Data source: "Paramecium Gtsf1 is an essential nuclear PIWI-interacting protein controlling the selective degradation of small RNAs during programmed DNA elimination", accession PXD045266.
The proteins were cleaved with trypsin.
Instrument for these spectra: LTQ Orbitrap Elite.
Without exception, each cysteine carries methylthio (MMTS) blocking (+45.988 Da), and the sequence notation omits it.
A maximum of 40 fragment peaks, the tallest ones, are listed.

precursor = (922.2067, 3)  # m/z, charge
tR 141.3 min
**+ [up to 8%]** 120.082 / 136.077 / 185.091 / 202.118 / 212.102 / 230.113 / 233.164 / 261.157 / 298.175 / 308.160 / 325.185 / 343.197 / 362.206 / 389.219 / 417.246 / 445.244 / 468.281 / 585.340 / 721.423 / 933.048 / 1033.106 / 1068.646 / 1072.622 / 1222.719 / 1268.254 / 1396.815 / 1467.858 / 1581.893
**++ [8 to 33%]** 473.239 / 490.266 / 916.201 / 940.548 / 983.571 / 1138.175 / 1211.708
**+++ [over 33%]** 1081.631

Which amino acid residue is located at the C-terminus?
K (lysine).

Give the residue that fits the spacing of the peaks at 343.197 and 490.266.
gap=147.069; residue=phenylalanine (F); residue mass=147.068

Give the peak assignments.
mz,ion
120.082,F immonium
202.118,a2
212.102,b2-H2O
230.113,b2
261.157,y2
298.175,int(PVT)
325.185,b3-H2O
343.197,b3
362.206,int(TIF)
417.246,y4
468.281,int(PVTGL)
473.239,b4-NH3
490.266,b4
585.340,b5-H2O
916.201,prec-H2O+++
933.048,y18++
940.548,y9
983.571,y19++
1033.106,y20++
1068.646,y10
1072.622,y21-H2O++
1081.631,y21++
1138.175,y22++
1211.708,y23++
1268.254,y24++
1396.815,y13
1467.858,y14
1581.893,y15

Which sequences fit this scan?
QTIFLPVTGLLNASQLKPAELIGVNK
Chance of being right: 99%

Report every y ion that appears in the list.
y2, y4, y9, y10, y13, y14, y15, y18, y19, y20, y21, y22, y23 and y24.

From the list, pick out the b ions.
b2, b3 and b4.

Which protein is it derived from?
AAA+ ATPase domain-containing protein (POCTA_138.1.T0260203, A0A8S1TE98, Paramecium octaurelia), residues 116 to 141; the same sequence is also encoded elsewhere (other genes: 4).